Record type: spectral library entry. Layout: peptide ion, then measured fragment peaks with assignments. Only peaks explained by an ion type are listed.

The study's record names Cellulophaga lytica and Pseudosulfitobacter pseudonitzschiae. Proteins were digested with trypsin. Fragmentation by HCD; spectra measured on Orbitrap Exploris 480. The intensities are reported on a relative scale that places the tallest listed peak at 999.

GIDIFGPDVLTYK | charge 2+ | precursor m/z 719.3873
120.081	118	imm F
129.102	276	y1-H2O
143.118	434	a2
147.113	61	y1
171.113	303	b2
201.123	300	internal ID-CO
229.118	120	internal ID
286.140	999	b3
310.176	88	y2
371.229	242	a4
399.225	134	b4
411.224	176	y3
418.233	71	y7^2
433.210	154	internal DIFG
524.310	180	y4
623.378	108	y5
835.457	335	y7
892.478	958	y8
1039.548	955	y9
1152.635	79	y10
1267.659	146	y11
Confidence: 0.99

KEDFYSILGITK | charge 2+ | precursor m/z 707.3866
101.107	104	a1
102.055	100	imm E
120.081	117	imm F
129.102	999	y1-H2O
130.086	104	y1-NH3
136.076	100	imm Y
147.113	275	y1
230.150	131	a2
240.135	286	b2-H2O
248.161	666	y2
258.143	100	b2
373.173	220	b3
418.267	387	y4
531.350	251	y5
575.289	176	b10-NH3^2
644.436	112	y6
698.380	160	prec-H2O^2
698.873	384	prec-NH3^2
731.468	397	y7
883.417	190	b7
894.531	370	y8
996.511	153	b8
1041.604	283	y9
1053.526	354	b9
1156.624	622	y10
1166.611	247	b10
1267.653	124	b11
1285.668	598	y11
Confidence: 0.99

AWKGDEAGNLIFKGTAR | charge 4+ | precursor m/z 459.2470
120.081	474	imm F
159.092	206	imm W
172.072	141	internal GN
175.119	242	y1
230.130	149	a2
243.109	416	internal AGN
246.156	195	y2
285.156	152	internal GNL
340.197	178	y6^2
396.740	201	y7^2
404.226	553	y4
526.286	314	y15^3
532.320	360	y5
538.815	594	y10^2
558.263	131	b5
574.335	285	y11^2
679.389	999	y6
687.310	204	b6
724.880	409	y14^2
792.475	315	y7
Confidence: 0.99

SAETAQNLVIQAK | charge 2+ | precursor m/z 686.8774
101.071	138	imm Q
102.055	251	imm E
129.102	233	y1-H2O
131.082	712	a2
147.113	252	y1
159.077	924	b2
213.088	177	internal ET-H2O
218.150	443	y2
228.135	127	internal NL
231.098	152	internal ET
288.119	460	b3
328.199	259	y3-H2O
329.182	246	y3-NH3
341.220	167	internal VIQ
346.208	601	y3
371.156	244	b4-H2O
389.169	252	b4
442.194	301	b5-H2O
459.293	999	y4
460.209	144	b5
558.362	678	y5
671.446	448	y6
785.490	871	y7
815.390	155	b8
896.525	397	y8-NH3
913.548	857	y8
984.585	870	y9
1085.633	774	y10
1214.673	217	y11
Confidence: 0.99